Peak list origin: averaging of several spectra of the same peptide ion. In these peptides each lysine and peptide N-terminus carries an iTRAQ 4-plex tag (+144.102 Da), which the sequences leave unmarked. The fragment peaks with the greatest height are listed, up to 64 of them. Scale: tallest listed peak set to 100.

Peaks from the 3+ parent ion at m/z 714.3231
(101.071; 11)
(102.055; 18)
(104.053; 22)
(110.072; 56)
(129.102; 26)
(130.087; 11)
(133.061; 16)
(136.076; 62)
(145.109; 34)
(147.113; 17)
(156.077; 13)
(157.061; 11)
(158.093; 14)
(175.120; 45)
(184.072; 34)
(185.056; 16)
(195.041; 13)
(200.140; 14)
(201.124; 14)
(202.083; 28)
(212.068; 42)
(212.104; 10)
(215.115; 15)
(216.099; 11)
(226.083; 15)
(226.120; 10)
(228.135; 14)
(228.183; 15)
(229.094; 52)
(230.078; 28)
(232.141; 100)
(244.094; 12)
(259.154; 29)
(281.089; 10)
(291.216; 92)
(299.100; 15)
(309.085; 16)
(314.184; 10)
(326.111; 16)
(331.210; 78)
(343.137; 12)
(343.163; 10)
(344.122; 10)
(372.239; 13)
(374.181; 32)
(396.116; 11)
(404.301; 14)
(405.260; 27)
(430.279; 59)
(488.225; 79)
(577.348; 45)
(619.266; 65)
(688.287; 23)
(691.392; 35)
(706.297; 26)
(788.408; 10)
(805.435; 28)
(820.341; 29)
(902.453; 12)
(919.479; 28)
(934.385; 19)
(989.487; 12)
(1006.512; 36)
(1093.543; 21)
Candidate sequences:
* NDNMSNNNSSNNNFVVGR - 99%
Formula: C81[13C]3H133N30[15N]O33S | Share of listed intensity explained: 62% | Order taken from the database: none
Ions assigned:
ion	m/z
y2	232.141
b3	488.225
y3	331.210
b4	619.266
y4	430.279
internal NN	229.094
y5	577.348
y1	175.120
y9	1006.512
y6	691.392
cleaved tag	145.109
internal SN-H2O	184.072
b2	374.181
b1	259.154
b6	820.341
internal SN	202.083
internal DN	230.078
y8	919.479
y7	805.435
b5	706.297
b5-H2O	688.287
M immonium	104.053
y10	1093.543
b7	934.385
y2-NH3	215.115
y1-NH3	158.093
internal NNN	343.137
y8-NH3	902.453
y9-NH3	989.487
y3-NH3	314.184
y7-NH3	788.408

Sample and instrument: Sample source (organism): Plasmodium falciparum. Fragment ions were generated by HCD.